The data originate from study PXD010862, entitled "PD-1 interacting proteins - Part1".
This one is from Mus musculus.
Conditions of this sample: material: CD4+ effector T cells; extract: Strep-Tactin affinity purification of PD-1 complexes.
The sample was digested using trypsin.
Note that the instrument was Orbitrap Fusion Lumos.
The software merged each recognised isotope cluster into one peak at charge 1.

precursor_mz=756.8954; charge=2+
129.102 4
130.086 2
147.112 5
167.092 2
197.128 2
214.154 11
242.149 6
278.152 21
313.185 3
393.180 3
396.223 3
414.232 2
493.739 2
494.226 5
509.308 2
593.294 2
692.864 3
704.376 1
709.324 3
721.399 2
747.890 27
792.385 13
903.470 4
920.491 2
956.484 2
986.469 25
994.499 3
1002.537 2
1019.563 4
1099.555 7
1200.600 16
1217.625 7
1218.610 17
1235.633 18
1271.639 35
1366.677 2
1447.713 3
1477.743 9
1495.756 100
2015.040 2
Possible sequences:
1. QIATLH[Carbamidomethyl]AQVTDMK | probable
Modified residues: carbamidomethylation on H6 | Formula: C64H109N19O21S | Precursor error: -0.2 ppm | Matched intensity: 67% | Bonds covered: 11 of 12 | Taxon: Mus musculus | Observed mass: 1511.776 Da
Ions assigned:
  129.102 y1-H2O
  130.086 y1-NH3
  147.112 y1
  214.154 a2
  242.149 b2
  278.152 y2
  313.185 b3
  393.180 y3
  396.223 b4-H2O
  414.232 b4
  493.739 y8++
  494.226 y4
  509.308 b5-H2O
  593.294 y5
  692.864 y12++
  704.376 b6-NH3
  721.399 b6
  747.890 p-H2O++
  792.385 y7
  903.470 b8-NH3
  920.491 b8
  986.469 y8
  1002.537 b9-NH3
  1019.563 b9
  1099.555 y9
  1200.600 y10
  1217.625 b11-H2O
  1218.610 b11-NH3
  1235.633 b11
  1271.639 y11
  1366.677 b12